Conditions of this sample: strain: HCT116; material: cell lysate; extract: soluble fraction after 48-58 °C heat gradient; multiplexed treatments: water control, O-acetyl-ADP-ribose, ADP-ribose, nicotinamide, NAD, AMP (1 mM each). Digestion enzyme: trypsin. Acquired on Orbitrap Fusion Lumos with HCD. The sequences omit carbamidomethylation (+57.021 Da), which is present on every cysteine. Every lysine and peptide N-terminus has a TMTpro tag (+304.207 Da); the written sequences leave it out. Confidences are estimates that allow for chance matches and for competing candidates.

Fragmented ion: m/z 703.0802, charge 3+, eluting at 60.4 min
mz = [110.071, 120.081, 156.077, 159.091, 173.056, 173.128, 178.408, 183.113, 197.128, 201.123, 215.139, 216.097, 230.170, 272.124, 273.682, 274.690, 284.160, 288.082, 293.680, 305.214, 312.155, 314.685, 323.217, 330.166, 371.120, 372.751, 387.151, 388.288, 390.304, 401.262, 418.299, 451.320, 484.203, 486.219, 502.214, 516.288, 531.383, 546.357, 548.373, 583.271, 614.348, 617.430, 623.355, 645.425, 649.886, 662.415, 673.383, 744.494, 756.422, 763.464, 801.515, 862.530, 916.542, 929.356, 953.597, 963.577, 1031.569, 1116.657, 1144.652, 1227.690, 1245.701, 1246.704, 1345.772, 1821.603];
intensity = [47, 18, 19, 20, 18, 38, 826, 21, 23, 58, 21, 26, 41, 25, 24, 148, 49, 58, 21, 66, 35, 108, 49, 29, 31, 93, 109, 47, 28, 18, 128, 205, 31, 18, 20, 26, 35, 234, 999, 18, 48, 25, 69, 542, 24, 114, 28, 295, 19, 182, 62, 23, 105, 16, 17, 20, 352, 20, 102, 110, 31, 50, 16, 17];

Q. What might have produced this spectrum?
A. {"IQVVGDDLTVTNPK": "99%"}

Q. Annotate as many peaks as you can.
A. 173.056 = internal-GD; 173.128 = internal-TV-CO; 183.113 = internal-TV-H2O; 197.128 = internal-LT-H2O; 201.123 = internal-TV; 215.139 = internal-LT; 216.097 = internal-TN; 272.124 = internal-VGD; 274.690 = y2++; 288.082 = internal-GDD; 305.214 = cleaved tag; 312.155 = internal-DLT-H2O; 330.166 = internal-DLT; 387.151 = internal-VGDD; 390.304 = a1; 418.299 = b1; 451.320 = y1; 546.357 = b2; 548.373 = y2; 617.430 = a3; 645.425 = b3; 662.415 = y3; 744.494 = b4; 763.464 = y4; 801.515 = b5; 862.530 = y5; 916.542 = b6; 963.577 = y6; 1031.569 = b7; 1116.657 = a8; 1144.652 = b8; 1227.690 = b9-H2O; 1245.701 = b9

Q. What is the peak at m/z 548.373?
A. The signal at m/z 548.373 corresponds to y2, namely the last 2 residues (PK), charge 1+.

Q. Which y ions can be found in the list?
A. y1, y2, y3, y4, y5 and y6.

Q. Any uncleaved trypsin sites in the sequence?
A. No missed sites.

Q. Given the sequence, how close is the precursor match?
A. Against the calculated m/z of 703.0800, the error is +0.3 ppm.